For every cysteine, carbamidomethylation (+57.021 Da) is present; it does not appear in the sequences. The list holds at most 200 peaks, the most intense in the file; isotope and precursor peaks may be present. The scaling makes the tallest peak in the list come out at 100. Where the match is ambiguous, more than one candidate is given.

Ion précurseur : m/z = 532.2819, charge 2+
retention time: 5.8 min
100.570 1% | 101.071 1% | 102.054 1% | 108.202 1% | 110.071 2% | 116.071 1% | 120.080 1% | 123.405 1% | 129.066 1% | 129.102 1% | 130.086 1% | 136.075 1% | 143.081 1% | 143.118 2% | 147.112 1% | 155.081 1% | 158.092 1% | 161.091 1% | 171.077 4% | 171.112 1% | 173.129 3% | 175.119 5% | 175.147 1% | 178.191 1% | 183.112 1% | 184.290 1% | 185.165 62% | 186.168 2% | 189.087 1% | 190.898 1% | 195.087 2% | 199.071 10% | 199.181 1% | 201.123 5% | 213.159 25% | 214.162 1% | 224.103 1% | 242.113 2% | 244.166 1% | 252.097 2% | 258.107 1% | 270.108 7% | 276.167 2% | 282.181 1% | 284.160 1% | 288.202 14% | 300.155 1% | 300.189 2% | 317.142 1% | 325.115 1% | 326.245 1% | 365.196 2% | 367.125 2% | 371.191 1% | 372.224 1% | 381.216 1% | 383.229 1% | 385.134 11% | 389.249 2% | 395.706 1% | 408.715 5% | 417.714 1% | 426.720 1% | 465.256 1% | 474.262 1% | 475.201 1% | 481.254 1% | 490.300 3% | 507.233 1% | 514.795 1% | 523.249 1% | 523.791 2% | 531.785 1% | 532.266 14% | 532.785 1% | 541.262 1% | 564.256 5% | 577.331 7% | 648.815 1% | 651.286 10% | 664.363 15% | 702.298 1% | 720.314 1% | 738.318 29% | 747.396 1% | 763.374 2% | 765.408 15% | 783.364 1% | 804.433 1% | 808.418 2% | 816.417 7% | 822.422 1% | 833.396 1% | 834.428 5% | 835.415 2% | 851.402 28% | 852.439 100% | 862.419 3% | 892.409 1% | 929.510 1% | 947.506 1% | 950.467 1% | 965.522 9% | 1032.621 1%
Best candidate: LVISSGCATR
ID confidence: confident
Formula: C43H78N14O15S
Share of listed intensity explained: 37%
Measured neutral mass: 1062.549 Da
Marked peaks:
m/z 175.119: y1
m/z 276.167: y2
m/z 507.233: y4
m/z 564.256: y5
m/z 651.286: y6
m/z 738.318: y7
m/z 851.402: y8
m/z 950.467: y9
m/z 213.159: b2
m/z 326.245: b3
m/z 158.092: y1-NH3
m/z 317.142: y6-H2O++
m/z 720.314: y7-H2O
m/z 833.396: y8-H2O
m/z 185.165: a2
m/z 282.181: internal VIS-H2O
m/z 300.189: internal VIS
m/z 186.168: a2 M+1
m/z 214.162: b2 M+1

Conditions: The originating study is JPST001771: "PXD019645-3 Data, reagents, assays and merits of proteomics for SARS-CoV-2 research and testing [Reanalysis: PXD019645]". Sample details: material: cells. Proteolytic enzyme: trypsin. Data acquired on Orbitrap Fusion Lumos.